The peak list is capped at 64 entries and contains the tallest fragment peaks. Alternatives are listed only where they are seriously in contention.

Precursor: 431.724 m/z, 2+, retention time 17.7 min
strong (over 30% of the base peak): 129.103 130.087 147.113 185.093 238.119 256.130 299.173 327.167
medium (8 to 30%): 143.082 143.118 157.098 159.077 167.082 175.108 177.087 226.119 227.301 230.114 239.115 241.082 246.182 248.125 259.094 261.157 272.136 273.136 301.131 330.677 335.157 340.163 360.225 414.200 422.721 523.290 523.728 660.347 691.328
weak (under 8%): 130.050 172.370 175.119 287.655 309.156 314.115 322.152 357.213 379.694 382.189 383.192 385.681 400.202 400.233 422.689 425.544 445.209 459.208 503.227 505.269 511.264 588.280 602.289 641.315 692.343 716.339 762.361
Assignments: y1+ +K 147.113 | y2+ +N 261.157 | y3+ +V 360.225 | y4+ +Y 523.290 | y5+ +H 660.347 | y5++ 330.677 | b3+ +TTH 340.163 | b4+ +Y 503.227 | b6+ +VN 716.339 | y1-H2O+ 129.103 | y1-NH3+ 130.087 | b2-H2O+ 185.093 | b3-H2O+ 322.152 | a2+ 175.108 | prec-H2O++ 422.721 | int(HYV) 400.202
Peptide candidates: {"TTHYVNK": "95%"}
Modified residues: none
Formula: C38H59N11O12
Matched intensity: 35%
Bond coverage: 5 of 6
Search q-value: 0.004
Neutral mass: 861.433 Da
Order not fixed by the main ion series: none

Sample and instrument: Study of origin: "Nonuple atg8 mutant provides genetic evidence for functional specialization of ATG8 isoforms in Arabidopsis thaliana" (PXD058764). The sample analysed here came from Arabidopsis thaliana. The sample: strain: Col-0; material: seedlings, 7-day-old; extract: streptavidin pull-down of biotinylated proteins, on-bead trypsin digest. enzyme=trypsin. The instrument in this experiment was Orbitrap Exploris 480; ions were fragmented by HCD.